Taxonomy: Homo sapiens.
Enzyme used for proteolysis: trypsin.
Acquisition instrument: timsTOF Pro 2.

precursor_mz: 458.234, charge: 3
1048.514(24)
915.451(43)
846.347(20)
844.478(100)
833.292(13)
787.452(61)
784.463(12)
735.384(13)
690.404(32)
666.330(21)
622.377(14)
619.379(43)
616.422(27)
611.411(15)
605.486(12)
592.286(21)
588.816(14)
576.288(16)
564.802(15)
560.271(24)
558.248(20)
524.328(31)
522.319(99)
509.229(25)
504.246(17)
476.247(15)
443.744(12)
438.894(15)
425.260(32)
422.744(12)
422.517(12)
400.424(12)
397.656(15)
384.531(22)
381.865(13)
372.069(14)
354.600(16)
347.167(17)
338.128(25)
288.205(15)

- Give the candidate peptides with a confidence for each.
  GSTPWGPAPPLHR (strong, 90%)

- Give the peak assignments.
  {"y8^2+": 422.74, "y3": 425.26, "y4": 522.32, "y5": 619.38, "y6": 690.40, "y7": 787.45, "y8": 844.48}

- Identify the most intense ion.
  The peak at m/z 844.478 belongs to y8, i.e. the last 8 residues (GPAPPLHR), charge 1+.